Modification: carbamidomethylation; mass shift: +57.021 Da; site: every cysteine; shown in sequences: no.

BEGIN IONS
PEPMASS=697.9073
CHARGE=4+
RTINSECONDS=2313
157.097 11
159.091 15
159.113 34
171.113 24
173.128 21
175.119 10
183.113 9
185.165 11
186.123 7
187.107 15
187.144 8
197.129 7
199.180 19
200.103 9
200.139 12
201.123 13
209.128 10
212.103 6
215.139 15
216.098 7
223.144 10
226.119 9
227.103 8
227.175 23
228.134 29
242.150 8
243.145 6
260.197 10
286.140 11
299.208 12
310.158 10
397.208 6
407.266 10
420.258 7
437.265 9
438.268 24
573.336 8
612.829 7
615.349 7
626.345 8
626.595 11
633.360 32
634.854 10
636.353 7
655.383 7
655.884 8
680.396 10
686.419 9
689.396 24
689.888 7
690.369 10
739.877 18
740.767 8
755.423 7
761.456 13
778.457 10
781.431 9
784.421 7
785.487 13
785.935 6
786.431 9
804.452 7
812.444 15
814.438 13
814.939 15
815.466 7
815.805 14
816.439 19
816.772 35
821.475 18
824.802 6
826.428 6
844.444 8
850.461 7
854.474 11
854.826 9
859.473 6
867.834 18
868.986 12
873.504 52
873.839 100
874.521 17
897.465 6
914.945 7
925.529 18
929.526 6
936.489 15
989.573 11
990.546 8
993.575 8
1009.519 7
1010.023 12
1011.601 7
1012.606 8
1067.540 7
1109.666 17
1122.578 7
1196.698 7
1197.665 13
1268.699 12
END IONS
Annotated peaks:
- y2 +LK, 260.197
- y3 +F, 407.266
- y5 +PE, 633.360
- y6 +K, 761.456
- y8 +HL, 1011.601
- y10 +GE, 1197.665
- y11 +A, 1268.699
- y11^2, 634.854
- y13^2 +LQ, 755.423
- y14^2 +N, 812.444
- y15^2 +L, 868.986
- y16^2 +L, 925.529
- y17^2 +K, 989.573
- y19^3 +NK, 740.767
- y20^3 +L, 778.457
- y21^3 +E, 821.475
- y23^3 +GV, 873.504
- y23^4, 655.383
- b2 +AV, 171.113
- b3 +G, 228.134
- y5-H2O, 615.349
- y11-NH3^2, 626.345
- y12-NH3^2, 690.369
- a3, 200.139
- internal GVE, 286.140
- y23^3 iso1, 873.839
- y8 iso1, 1012.606
Potential peptides: {"AVGVELNKKLLNLQAGEHLKPEFLK": 0.99}
PTMs: none; Formula: C128H214N34O35; Precursor error: -0.4 ppm; Share of listed intensity explained: 37%; Bond coverage: 17 of 24; Source protein: Glutathione S-transferase D1 (GstD1, P20432); Location: 22-46; Organism: Drosophila melanogaster

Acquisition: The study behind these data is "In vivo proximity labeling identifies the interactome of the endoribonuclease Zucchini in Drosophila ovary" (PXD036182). The sample analysed here came from Drosophila melanogaster. Recorded for this sample: material: ovary; genotype: transgenic Zucchini-TurboID; treatment: bait: Zucchini-TurboID; extract: streptavidin-enriched biotinylated peptides. For digestion, trypsin was used. How were the spectra acquired? On Orbitrap Eclipse, using HCD.